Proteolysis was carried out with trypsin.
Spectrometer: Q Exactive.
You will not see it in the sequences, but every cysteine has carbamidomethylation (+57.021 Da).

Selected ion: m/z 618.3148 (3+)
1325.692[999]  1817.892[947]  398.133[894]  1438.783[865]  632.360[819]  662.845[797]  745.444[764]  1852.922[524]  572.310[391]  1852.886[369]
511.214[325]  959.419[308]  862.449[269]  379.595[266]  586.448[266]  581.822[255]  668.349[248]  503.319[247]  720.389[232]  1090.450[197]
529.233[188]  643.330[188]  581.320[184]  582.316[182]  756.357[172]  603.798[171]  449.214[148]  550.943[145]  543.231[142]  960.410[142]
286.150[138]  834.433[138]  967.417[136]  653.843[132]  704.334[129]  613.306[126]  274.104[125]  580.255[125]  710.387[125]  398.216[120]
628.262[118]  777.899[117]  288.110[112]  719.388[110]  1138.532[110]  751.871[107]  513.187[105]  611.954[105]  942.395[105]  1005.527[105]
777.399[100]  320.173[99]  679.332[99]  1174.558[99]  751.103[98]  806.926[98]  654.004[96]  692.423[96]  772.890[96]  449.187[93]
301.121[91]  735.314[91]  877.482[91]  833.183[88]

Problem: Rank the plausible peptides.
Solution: EGNDLYREMIESGVIK
Match probability: 99%

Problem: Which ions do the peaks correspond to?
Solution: 398.133 (b4-H2O), 632.360 (y6), 662.845 (y11++), 745.444 (y7), 572.310 (y10-H2O++), 511.214 (b5-H2O), 959.419 (b8-H2O), 862.449 (y15++), 581.822 (y10++ 13C), 503.319 (y5), 1090.450 (b9-H2O), 529.233 (b5), 581.320 (y10++), 449.214 (internal YRE), 960.410 (b8-NH3), 653.843 (y11-H2O++), 274.104 (internal ESG), 580.255 (internal YREM), 710.387 (y12-H2O++), 719.388 (y12++), 1005.527 (y9)

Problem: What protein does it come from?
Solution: ATP synthase subunit beta, mitochondrial (ATP2, P38482), residues 219 to 234.

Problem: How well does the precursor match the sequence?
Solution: With a calculated m/z of 618.3085, the error comes to +10.2 ppm.